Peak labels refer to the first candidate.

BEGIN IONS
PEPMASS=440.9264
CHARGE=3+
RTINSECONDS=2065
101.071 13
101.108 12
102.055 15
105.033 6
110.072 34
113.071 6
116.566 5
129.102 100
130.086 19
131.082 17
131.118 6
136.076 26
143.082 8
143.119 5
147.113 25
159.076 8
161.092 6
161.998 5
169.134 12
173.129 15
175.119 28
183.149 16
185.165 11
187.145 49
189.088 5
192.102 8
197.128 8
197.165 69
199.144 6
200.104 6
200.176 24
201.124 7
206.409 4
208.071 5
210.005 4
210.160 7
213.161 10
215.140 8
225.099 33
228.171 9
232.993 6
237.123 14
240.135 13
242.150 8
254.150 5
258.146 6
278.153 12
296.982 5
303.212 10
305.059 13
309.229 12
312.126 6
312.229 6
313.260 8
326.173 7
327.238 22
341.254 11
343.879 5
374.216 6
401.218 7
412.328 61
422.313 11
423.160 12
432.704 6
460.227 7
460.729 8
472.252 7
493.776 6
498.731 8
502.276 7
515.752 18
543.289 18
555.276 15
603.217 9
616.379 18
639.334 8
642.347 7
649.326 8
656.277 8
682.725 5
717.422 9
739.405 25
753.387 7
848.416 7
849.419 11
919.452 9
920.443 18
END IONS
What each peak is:
  175.119 y1
  401.218 y3
  472.252 y4
  543.289 y5
  642.347 y6
  739.405 y7
  192.102 y3-18(2+)
  101.108 a1
  102.055 immonium E
ID: KPVEKPVAAPER - 0.90
Elemental formula: C59H101N17O17; Share of listed intensity explained: 11%; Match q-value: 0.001

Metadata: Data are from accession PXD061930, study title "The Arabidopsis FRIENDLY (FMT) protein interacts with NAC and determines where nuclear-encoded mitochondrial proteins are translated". This sample is of Arabidopsis thaliana origin. Sample conditions: material: seedlings; time: 8 days growth, 6 h biotin labelling; medium: liquid medium; extract: streptavidin-purified biotinylated proteins, on-bead trypsin digest. Protein digestion was performed with trypsin. The experiment used Q Exactive Plus as its mass spectrometer.